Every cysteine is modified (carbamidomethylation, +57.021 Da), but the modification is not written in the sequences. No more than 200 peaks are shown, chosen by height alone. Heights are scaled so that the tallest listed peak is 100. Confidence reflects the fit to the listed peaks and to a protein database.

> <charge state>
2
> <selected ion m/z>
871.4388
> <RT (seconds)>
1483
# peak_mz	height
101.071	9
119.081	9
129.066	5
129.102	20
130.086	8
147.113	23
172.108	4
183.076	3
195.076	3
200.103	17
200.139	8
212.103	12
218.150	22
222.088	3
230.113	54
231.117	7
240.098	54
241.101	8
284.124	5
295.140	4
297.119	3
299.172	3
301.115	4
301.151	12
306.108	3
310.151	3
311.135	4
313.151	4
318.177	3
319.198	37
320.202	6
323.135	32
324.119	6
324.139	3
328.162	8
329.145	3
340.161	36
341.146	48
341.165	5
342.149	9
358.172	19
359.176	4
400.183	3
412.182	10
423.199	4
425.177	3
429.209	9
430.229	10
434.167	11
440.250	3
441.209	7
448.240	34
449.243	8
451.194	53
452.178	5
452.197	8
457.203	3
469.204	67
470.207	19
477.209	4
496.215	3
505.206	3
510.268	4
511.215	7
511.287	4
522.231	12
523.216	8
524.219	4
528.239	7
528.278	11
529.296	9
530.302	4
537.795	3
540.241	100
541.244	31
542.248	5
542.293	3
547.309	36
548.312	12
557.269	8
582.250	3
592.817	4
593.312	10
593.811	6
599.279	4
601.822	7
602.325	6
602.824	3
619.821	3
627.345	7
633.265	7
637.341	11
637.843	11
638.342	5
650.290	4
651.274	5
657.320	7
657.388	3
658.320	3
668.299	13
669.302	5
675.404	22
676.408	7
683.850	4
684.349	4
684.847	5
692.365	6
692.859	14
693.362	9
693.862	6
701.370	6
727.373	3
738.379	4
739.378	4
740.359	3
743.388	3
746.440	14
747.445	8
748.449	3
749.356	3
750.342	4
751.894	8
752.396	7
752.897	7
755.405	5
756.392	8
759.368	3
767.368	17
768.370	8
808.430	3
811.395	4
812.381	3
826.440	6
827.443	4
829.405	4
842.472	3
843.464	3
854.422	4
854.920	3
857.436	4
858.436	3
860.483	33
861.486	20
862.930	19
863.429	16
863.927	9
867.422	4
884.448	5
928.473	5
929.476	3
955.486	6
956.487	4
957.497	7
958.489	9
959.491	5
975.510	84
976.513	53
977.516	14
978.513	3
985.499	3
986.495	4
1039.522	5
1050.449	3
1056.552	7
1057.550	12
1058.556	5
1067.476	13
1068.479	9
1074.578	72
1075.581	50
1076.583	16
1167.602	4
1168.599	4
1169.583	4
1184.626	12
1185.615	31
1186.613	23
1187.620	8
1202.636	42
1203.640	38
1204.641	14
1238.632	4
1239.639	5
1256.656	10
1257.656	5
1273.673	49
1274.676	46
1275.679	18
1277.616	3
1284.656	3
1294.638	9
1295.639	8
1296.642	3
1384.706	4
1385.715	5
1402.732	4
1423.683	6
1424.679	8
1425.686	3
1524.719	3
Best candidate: [-17.0265]-QQTQAQVDNAKVETAK, confident
Modified residues: cyclisation to pyroglutamate on the N-terminus | Precursor mass error: -0.7 ppm | Intensity explained: 86% | Bond coverage: 14 of 15 | Residues whose order the peaks leave open: Q1-Q2
Identified fragments: 101.071 (imm Q), 129.102 (y1-H2O), 130.086 (y1-NH3), 147.113 (y1), 172.108 (QA-CO internal), 200.103 (QA internal), 200.139 (y2-H2O), 212.103 (a2), 218.150 (y2), 222.088 (b2-H2O), 230.113 (QT internal), 231.117 (QT internal isotope), 240.098 (b2), 241.101 (b2 isotope), 299.172 (AQV internal), 301.115 (DNA internal), 301.151 (TQA internal), 313.151 (a3), 319.198 (y3), 320.202 (y3 isotope), 323.135 (b3-H2O), 324.119 (b3-NH3), 324.139 (b3-H2O isotope), 328.162 (QAQ internal), 329.145 (VDN internal), 340.161 (QTQ-H2O internal), 341.146 (b3), 341.165 (QTQ-H2O internal isotope), 342.149 (b3 isotope), 358.172 (QTQ internal), 359.176 (QTQ internal isotope), 400.183 (VDNA internal), 429.209 (QTQA internal), 430.229 (y4-H2O), 441.209 (a4), 448.240 (y4), 449.243 (y4 isotope), 451.194 (b4-H2O), 452.178 (b4-NH3), 452.197 (b4-H2O isotope), 457.203 (QVDN internal), 469.204 (b4), 470.207 (b4 isotope), 522.231 (b5-H2O), 523.216 (b5-NH3), 524.219 (b5-NH3 isotope), 529.296 (y5-H2O), 530.302 (y5-H2O isotope), 537.795 (y10++), 540.241 (b5), 541.244 (b5 isotope), 542.248 (b5 2nd isotope), 547.309 (y5), 548.312 (y5 isotope), 592.817 (y11-H2O++), 593.312 (y11-NH3++), 593.811 (y11-NH3++ isotope), 601.822 (y11++), 602.325 (y11++ isotope), 602.824 (y11++ 2nd isotope), 637.341 (y12++), 637.843 (y12++ isotope), 638.342 (y12++ 2nd isotope), 650.290 (b6-H2O), 651.274 (b6-NH3), 657.388 (y6-H2O), 668.299 (b6), 669.302 (b6 isotope), 675.404 (y6), 676.408 (y6 isotope), 692.365 (y13-H2O++), 692.859 (y13-NH3++), 693.362 (y13-NH3++ isotope), 693.862 (y13-NH3++ 2nd isotope), 701.370 (y13++), 739.378 (a7), 746.440 (y7), 747.445 (y7 isotope), 748.449 (y7 2nd isotope), 749.356 (b7-H2O), 750.342 (b7-NH3), 751.894 (y14++), 752.396 (y14++ isotope), 752.897 (y14++ 2nd isotope), 767.368 (b7), 768.370 (b7 isotope), 842.472 (y8-H2O), 843.464 (y8-NH3), 860.483 (y8), 861.486 (y8 isotope), 862.930 (precursor-NH3++), 863.429 (precursor-NH3++ isotope), 863.927 (precursor-NH3++ 2nd isotope), 957.497 (y9-H2O), 958.489 (y9-NH3), 959.491 (y9-NH3 isotope), 975.510 (y9), 976.513 (y9 isotope), 977.516 (y9 2nd isotope), 978.513 (y9 3rd isotope), 1050.449 (b10-NH3), 1057.550 (y10-NH3), 1058.556 (y10-NH3 isotope), 1067.476 (b10), 1068.479 (b10 isotope), 1074.578 (y10), 1075.581 (y10 isotope), 1076.583 (y10 2nd isotope), 1184.626 (y11-H2O), 1185.615 (y11-NH3), 1186.613 (y11-NH3 isotope), 1187.620 (y11-NH3 2nd isotope), 1202.636 (y11), 1203.640 (y11 isotope), 1204.641 (y11 2nd isotope), 1256.656 (y12-NH3), 1257.656 (y12-NH3 isotope), 1273.673 (y12), 1274.676 (y12 isotope), 1275.679 (y12 2nd isotope), 1277.616 (b12-NH3), 1294.638 (b12), 1295.639 (b12 isotope), 1296.642 (b12 2nd isotope), 1384.706 (y13-NH3), 1385.715 (y13-NH3 isotope), 1423.683 (b13), 1424.679 (b13 isotope), 1425.686 (b13 2nd isotope), 1524.719 (b14)

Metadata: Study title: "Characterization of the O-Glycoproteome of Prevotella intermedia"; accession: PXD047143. Source species: Prevotella intermedia ATCC 25611 = DSM 20706. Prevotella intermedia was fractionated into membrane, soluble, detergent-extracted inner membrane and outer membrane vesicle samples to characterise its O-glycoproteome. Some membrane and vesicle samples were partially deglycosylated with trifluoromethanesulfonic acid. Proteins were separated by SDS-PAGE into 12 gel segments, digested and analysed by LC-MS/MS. Proteins were subjected to digestion with trypsin. MS instrument: Orbitrap Fusion Lumos.